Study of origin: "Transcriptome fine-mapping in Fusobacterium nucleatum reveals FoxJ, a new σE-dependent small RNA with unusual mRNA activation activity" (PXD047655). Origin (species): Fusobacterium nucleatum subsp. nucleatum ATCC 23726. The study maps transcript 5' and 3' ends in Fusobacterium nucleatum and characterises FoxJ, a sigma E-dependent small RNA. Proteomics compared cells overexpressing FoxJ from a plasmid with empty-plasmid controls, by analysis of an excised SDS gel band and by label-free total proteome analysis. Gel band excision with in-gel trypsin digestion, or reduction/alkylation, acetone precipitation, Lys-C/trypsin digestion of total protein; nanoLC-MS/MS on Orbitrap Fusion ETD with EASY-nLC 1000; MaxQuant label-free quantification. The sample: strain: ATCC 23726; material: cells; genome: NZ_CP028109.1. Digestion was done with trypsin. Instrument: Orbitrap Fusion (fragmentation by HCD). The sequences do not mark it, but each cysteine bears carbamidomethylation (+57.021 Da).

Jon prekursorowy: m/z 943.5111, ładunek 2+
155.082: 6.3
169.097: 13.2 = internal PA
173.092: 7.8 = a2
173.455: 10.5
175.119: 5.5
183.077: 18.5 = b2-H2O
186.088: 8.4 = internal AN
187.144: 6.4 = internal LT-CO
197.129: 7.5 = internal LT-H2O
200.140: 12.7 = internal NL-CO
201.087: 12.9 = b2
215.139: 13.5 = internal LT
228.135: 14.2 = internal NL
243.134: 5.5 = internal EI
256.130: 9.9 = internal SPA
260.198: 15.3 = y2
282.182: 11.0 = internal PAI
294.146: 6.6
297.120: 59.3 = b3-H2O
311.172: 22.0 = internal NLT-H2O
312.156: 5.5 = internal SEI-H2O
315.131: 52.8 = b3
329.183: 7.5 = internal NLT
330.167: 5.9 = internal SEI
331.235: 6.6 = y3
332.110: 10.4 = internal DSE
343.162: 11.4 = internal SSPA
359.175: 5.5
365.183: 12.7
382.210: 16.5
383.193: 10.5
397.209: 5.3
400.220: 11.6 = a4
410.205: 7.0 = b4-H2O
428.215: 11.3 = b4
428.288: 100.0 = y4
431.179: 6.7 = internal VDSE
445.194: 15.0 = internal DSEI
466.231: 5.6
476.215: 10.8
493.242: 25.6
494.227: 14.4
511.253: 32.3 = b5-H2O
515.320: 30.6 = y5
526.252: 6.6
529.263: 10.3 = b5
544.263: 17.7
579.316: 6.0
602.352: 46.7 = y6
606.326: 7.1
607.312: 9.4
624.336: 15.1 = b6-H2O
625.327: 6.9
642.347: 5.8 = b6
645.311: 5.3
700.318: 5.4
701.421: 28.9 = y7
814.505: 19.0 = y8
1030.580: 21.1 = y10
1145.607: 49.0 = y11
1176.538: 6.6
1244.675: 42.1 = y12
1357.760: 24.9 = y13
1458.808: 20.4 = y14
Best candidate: EANLTLVDSEIVSSPAIK - very strong
Modified residues: none | Calculated monoisotopic mass: 1885.0044 Da | Error: +1.7 ppm | Intensity explained: 80% | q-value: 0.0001 | Source protein: Flavin reductase like domain-containing protein (HMPREF0397_0012, D5R9X7) | Position in protein: 102-119 | Taxon: Fusobacterium nucleatum | Neutral mass: 1885.008 Da | Residues whose order the peaks leave open: E1-A2, S9-E10, I17-K18